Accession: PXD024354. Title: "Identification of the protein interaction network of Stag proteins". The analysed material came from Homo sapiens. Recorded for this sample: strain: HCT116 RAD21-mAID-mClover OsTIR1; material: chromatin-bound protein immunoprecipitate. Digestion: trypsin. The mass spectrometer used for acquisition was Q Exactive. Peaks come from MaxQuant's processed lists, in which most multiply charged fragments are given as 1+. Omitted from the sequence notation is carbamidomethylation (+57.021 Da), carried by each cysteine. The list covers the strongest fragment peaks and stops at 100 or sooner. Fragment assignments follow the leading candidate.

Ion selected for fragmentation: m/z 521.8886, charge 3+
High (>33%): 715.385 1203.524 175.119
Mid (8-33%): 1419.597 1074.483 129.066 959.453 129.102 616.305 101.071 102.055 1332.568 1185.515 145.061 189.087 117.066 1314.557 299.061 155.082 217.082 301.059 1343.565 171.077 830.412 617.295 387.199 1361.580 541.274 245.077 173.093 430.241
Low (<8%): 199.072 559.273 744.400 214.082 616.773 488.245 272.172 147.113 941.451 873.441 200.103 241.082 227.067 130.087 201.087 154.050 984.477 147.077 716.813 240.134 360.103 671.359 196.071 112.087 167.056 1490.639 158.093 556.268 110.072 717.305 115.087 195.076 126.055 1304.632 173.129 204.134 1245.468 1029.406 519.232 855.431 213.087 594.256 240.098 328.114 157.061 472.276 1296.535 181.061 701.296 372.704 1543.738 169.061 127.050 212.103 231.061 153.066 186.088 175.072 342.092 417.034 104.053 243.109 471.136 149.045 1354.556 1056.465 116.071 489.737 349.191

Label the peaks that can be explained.
102.055  E immonium
112.087  R-NH3 immonium
117.066  a2
127.050  b2-H2O
145.061  b2
147.077  int SS-CO
157.061  int SS-H2O
158.093  y1-NH3
175.072  int SS
175.119  y1
189.087  int SE-CO
199.072  int SE-H2O
213.087  int PD
214.082  b3-H2O
217.082  int SE
227.067  int ED-H2O
245.077  int ED
342.092  int DED-H2O
349.191  y6-H2O 2+
360.103  int DED
387.199  y3
488.245  y4
701.296  y12-H2O 2+
715.385  y6
830.412  y7
941.451  y8-H2O
959.453  y8
1056.465  y9-H2O
1074.483  y9
1185.515  y10-H2O
1203.524  y10
1314.557  y11-H2O
1332.568  y11
1419.597  y12

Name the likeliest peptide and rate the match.
GSSEEDEDARTPDR, 0.99